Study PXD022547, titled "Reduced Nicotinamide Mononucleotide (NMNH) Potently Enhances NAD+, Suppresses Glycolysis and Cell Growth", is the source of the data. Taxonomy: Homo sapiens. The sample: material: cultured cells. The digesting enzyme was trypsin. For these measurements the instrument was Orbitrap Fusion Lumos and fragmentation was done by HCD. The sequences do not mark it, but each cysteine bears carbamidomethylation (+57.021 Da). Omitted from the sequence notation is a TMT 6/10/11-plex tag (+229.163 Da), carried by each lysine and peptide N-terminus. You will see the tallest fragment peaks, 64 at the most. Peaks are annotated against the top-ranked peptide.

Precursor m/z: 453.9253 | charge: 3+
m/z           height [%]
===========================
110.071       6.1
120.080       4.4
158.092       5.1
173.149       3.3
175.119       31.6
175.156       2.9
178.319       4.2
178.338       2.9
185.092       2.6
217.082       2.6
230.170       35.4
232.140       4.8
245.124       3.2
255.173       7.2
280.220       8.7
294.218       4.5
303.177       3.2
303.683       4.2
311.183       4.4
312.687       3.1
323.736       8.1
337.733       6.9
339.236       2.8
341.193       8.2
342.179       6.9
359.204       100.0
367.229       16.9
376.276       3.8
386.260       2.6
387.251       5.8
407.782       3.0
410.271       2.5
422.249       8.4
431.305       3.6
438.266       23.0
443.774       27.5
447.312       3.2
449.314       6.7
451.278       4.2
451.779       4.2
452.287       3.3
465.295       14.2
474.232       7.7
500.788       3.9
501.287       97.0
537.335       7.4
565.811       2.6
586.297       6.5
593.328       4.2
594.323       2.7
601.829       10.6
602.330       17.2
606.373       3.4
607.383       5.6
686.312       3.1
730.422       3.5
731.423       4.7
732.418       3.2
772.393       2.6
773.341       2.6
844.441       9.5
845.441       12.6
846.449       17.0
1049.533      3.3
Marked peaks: y1-NH3 at 158.092 | y1 at 175.119 | int SP at 185.092 | tag ion at 230.170 | y2-NH3 at 245.124 | b1++ at 294.218 | b2++ at 337.733 | y3-H2O at 341.193 | y3-NH3 at 342.179 | y3 at 359.204 | b3++ at 386.260 | b4++ at 443.774 | y4 at 474.232 | b5++ at 501.287 | b7++ at 593.328 | y6 at 686.312 | y7 at 773.341
Interpretation: KSPDDPSR, 99%
Modified residues: only the fixed ones
Calculated monoisotopic mass: 1358.7560 Da
Share of listed intensity explained: 54%
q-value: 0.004
Observed mass: 1358.754 Da
Order not fixed by the main ion series: P6-S7